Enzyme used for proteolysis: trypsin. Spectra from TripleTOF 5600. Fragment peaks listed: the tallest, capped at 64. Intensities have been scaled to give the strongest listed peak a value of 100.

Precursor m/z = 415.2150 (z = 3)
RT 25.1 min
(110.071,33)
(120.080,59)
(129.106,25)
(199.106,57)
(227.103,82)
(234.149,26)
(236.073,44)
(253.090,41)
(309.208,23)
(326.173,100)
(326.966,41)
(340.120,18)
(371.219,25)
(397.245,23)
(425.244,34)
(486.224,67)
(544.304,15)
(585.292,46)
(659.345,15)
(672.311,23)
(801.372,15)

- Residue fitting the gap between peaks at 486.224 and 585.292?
  Subtraction gives 99.068, which matches the residue mass of valine (V) (99.068).

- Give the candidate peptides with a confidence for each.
  PEVVFSVDHSK (0.98)

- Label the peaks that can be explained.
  {"y2": 234.149, "y4": 486.224, "y5": 585.292, "b2": 227.103, "b3": 326.173, "b4": 425.244, "b6": 659.345, "a2": 199.106, "a4": 397.245, "imm. H": 110.071, "imm. F": 120.080}

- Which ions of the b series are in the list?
  b2, b3, b4 and b6.

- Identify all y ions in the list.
  y2, y4 and y5.

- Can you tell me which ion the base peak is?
  The annotation at m/z 326.173 is b3, which stands for the first 3 residues (PEV), charge 1+.